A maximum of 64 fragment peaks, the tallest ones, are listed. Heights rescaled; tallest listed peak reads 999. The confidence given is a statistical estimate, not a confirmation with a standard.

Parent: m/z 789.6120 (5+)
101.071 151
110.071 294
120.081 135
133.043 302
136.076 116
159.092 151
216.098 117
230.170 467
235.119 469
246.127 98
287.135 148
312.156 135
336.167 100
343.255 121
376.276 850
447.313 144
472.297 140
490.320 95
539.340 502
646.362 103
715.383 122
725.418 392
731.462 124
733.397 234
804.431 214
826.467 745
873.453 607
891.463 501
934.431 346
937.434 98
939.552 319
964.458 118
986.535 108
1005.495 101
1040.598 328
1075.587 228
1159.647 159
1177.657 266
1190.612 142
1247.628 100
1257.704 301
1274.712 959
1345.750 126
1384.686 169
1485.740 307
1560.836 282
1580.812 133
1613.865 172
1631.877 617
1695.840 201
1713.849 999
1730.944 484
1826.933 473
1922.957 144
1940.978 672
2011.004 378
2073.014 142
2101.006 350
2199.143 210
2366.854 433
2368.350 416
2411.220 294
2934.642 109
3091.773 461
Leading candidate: [TMT6plex]-IESSSASLAN[Deamidated]GHTLDLNC[Carbamidomethyl]LVASQAPHTITWYK[TMT6plex] (0.99)
Modified residues: a TMT 6/10/11-plex tag on the N-terminus, deamidation on N10, carbamidomethylation on C18 and a TMT 6/10/11-plex tag on K32; Share of listed intensity explained: 79%; Bond coverage: 27 of 31; Protein match: Basement membrane-specific heparan sulfate proteoglycan core protein (HSPG2, P98160); Observed mass: 3943.024 Da
Peak assignments: 376.276 -> y1 | 539.340 -> y2 | 725.418 -> y3 | 826.467 -> y4 | 939.552 -> y5 | 1040.598 -> y6 | 1177.657 -> y7 | 1274.712 -> y8 | 1345.750 -> y9 | 1560.836 -> y11 | 1631.877 -> y12 | 1730.944 -> y13 | 343.255 -> b1 | 472.297 -> b2 | 646.362 -> b4 | 733.397 -> b5 | 804.431 -> b6 | 891.463 -> b7 | 1075.587 -> b9 | 1190.612 -> b10 | 1247.628 -> b11 | 1384.686 -> b12 | 1485.740 -> b13 | 1713.849 -> b15 | 1826.933 -> b16 | 1940.978 -> b17 | 2101.006 -> b18 | 1159.647 -> y7-H2O | 1613.865 -> y12-H2O | 715.383 -> b5-H2O | 873.453 -> b7-H2O | 986.535 -> b8-H2O | 1580.812 -> b14-H2O | 1695.840 -> b15-H2O | 1922.957 -> b17-H2O | 2073.014 -> a18 | 216.098 -> internal SQ | 235.119 -> internal PH | 287.135 -> internal ASQ | 336.167 -> internal PHT | 101.071 -> Q immonium | 110.071 -> H immonium | 133.043 -> C(cam) immonium | 136.076 -> Y immonium | 159.092 -> W immonium | 230.170 -> cleaved tag

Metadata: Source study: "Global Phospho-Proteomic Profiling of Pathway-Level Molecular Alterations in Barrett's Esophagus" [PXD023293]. The specimen is from Homo sapiens. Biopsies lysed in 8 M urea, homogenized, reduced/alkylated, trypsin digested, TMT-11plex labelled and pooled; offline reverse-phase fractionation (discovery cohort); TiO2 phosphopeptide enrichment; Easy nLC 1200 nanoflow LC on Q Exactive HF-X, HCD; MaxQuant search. Recorded for this sample: material: esophageal biopsy; multiplexed: Barrett's esophagus, paired adjacent normal and non-Barrett's control biopsies. Digestion of the proteins employed trypsin. Mass spectrometer: Q Exactive HF-X. Multiply charged fragments may be listed at their singly charged m/z, since the data were charge-deconvoluted.